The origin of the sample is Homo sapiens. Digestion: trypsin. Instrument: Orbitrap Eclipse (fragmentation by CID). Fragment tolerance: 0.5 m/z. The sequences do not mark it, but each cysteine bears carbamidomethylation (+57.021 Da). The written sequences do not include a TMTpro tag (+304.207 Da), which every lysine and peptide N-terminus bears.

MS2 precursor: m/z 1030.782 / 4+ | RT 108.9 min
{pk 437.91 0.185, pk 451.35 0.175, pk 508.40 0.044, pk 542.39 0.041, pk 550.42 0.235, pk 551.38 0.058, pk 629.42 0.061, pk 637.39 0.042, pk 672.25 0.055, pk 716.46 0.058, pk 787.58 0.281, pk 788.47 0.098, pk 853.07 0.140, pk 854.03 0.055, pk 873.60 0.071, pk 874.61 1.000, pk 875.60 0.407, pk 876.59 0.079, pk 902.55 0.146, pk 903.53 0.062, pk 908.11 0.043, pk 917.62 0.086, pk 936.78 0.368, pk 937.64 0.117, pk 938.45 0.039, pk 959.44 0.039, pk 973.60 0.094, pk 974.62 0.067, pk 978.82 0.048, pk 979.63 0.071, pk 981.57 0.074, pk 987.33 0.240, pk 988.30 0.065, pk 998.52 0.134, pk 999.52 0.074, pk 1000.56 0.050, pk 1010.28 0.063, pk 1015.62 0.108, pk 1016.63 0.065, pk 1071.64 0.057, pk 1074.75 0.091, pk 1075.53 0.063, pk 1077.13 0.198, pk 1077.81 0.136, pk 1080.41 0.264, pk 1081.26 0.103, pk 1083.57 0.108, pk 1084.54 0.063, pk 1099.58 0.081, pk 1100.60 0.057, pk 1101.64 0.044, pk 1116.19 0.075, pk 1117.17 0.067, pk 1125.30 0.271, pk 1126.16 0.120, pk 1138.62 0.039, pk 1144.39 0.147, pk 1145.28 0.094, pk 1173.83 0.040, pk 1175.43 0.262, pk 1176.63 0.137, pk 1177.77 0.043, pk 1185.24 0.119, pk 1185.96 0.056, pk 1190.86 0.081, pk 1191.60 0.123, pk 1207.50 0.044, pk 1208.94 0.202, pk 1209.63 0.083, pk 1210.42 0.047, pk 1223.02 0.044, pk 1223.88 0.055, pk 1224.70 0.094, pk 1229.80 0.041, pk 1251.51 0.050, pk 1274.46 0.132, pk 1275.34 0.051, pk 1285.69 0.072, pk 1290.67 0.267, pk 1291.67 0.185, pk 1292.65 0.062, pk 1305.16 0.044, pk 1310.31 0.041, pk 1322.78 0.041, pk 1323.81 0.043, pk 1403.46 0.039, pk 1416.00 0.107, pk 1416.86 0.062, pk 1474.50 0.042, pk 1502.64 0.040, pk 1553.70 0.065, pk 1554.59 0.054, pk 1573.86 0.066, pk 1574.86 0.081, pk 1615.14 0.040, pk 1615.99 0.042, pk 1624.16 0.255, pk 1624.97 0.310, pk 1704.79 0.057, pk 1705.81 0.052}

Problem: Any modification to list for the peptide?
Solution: No modification to report.

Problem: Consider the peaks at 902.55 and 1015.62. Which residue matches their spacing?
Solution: The difference is 113.07, which corresponds to leucine or isoleucine (L/I), residue mass 113.08.

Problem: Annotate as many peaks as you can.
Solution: 451.35 [y1 +K], 550.42 [y2 +V], 874.61 [y5 +PNI], 437.91 [y5^2], 973.60 [y6 +V], 936.78 [y14^2], 987.33 [y15^2 +T], 1080.41 [y17^2 +GE], 1144.39 [y18^2 +Q], 1208.94 [y19^2 +E], 1274.46 [y20^2 +M], 1416.00 [y23^2 +PDA], 629.42 [b3 +PVQ], 716.46 [b4 +S], 902.55 [b5 +W], 1015.62 [b6 +L], 1290.67 [b8 +CD], 1573.86 [b11 +PDA], 787.58 [b11^2], 1704.79 [b12 +M], 853.07 [b12^2], 917.62 [b13^2 +E], 1074.75 [b16^2 +QGE], 1125.30 [b17^2 +T], 1624.16 [b26^2], 998.52 [b6-NH3], 875.60 [y5 13C], 903.53 [b5 13C], 974.62 [y6 13C], 999.52 [b6-NH3 13C], 1016.63 [b6 13C], 1291.67 [b8 13C], 1705.81 [b12 13C]

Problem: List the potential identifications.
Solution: PVQSWLCDPDAMEQGETPLTMLQSQVPNIVK
Posterior probability: 0.99

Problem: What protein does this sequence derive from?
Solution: Cullin-associated NEDD8-dissociated protein 1 (CAND1, Q86VP6), residues 407 to 437.

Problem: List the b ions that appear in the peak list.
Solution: b3, b4, b5, b6, b8, b11, b12, b13, b16, b17 and b26.

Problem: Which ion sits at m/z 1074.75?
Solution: It is b16^2 at m/z 1074.75: the first 16 residues (PVQSWLCDPDAMEQGE), charge 2+.